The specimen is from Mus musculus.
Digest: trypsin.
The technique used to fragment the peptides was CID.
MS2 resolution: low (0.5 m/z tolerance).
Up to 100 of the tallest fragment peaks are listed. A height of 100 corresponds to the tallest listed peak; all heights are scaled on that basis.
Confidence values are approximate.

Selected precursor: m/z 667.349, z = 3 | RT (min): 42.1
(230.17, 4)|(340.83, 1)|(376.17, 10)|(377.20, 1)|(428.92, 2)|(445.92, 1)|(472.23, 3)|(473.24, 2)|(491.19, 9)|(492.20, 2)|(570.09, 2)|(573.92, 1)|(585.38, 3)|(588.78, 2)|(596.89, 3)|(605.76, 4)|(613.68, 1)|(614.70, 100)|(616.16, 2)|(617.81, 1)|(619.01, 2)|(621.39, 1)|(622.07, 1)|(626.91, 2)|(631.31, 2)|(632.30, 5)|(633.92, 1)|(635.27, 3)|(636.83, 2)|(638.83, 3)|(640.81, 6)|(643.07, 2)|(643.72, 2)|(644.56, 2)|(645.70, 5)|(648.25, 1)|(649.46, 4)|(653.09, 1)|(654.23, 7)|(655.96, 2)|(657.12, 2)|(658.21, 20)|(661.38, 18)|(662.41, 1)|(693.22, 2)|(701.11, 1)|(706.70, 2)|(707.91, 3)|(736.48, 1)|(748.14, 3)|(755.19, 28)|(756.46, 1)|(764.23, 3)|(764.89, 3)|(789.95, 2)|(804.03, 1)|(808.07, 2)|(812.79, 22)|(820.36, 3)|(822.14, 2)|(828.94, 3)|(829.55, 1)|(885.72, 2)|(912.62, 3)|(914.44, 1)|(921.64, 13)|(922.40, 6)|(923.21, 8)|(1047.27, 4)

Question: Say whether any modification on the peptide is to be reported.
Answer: Yes. Present: a TMT 6/10/11-plex tag on the N-terminus and a TMT 6/10/11-plex tag on K13.

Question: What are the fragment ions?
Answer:
- y1, 376.17
- y2, 491.19
- y11^2, 764.89
- b2, 472.23
- b3, 585.38
- b8^2, 596.89
- b9^2, 654.23
- b11^2, 755.19
- b12^2, 812.79
- y12-18^2, 820.36
- precursor-18^3, 661.38
- y1 13C, 377.20
- y2 13C, 492.20

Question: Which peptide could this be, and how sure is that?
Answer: (tmt)-LELYSSNRDSDDK(tmt)
How sure: 99%

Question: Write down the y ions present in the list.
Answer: y1, y2 and y11.

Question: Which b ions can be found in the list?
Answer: b2, b3, b8, b9, b11 and b12.

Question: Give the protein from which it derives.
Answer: Transmembrane 9 superfamily member 4 (Tm9sf4, Q8BH24), residues 144 to 156.